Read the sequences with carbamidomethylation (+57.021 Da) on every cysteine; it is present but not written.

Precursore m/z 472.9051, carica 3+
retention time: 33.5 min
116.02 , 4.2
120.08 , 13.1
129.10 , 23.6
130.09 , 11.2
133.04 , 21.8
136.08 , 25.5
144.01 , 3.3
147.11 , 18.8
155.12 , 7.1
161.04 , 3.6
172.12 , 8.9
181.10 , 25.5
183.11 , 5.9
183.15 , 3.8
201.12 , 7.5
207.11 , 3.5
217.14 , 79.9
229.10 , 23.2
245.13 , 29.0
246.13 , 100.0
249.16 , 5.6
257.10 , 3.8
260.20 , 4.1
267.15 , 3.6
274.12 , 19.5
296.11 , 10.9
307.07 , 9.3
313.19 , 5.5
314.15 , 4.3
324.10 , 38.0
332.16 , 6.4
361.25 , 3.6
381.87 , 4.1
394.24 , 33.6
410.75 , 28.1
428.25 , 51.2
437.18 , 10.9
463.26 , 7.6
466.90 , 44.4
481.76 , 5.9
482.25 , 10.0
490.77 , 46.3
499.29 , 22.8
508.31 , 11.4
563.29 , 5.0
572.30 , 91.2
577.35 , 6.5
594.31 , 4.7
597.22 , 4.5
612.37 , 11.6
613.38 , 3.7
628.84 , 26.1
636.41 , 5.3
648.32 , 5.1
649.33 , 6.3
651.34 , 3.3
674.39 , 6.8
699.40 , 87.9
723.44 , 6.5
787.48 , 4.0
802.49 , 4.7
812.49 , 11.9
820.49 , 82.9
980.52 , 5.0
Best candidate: CLYCPSKFTLK (very strong)
Cleavages seen: 10 of 10
Fragment annotation:
120.08	F immonium
129.10	y1-H2O
130.09	y1-NH3
133.04	a1
136.08	Y immonium
147.11	y1
246.13	a2
260.20	y2
274.12	b2
296.11	YC-CO internal
313.19	PSK internal
324.10	YC internal
361.25	y3
381.87	y9+++
410.75	y7++
437.18	b3
466.90	precursor-H2O+++
481.76	y8-H2O++
482.25	y8-NH3++
490.77	y8++
508.31	y4
563.29	y9-H2O++
572.30	y9++
597.22	b4
628.84	y10++
636.41	y5
674.39	PSKFTL internal
723.44	y6
802.49	y7-H2O
820.49	y7
980.52	y8

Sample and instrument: Recorded for this sample: run type: standard. Note that fragmentation was by HCD. Material: synthetic peptides.